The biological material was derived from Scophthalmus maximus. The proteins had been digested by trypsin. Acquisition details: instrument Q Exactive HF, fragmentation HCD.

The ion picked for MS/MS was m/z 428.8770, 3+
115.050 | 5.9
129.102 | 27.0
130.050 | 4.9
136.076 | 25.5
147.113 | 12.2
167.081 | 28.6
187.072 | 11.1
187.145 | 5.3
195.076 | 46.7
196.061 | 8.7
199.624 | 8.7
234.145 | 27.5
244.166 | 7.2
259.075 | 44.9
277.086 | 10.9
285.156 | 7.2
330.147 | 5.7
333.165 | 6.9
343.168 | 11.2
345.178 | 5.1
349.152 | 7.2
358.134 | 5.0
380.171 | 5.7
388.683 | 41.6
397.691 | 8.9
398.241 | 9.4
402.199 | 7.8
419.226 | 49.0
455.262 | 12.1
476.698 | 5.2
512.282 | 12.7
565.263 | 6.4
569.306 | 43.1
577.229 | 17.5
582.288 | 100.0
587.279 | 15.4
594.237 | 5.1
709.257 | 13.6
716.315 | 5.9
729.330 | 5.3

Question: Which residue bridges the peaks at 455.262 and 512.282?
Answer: Taking the difference yields 57.020, in agreement with glycine (G), residue mass 57.021.

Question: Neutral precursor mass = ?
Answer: Mass (neutral) 1283.609 Da, computed as (m/z − 1.00728) × 3.

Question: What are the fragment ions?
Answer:
ion	m/z
y1-H2O	129.102
y1	147.113
y4++	199.624
y2	244.166
y7++	285.156
y10-H2O++	397.691
y4	398.241
y5	455.262
y6	512.282
y7	569.306
b7	587.279
b8	716.315

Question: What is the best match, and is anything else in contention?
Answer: KTEGGGGEGGGPGPK 99%

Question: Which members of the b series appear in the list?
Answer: b7 and b8.

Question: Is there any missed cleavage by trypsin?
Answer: Missed after K1; count 1.

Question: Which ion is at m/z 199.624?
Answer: Peak at m/z 199.624, assigned y4++: the last 4 residues (PGPK), charge 2+.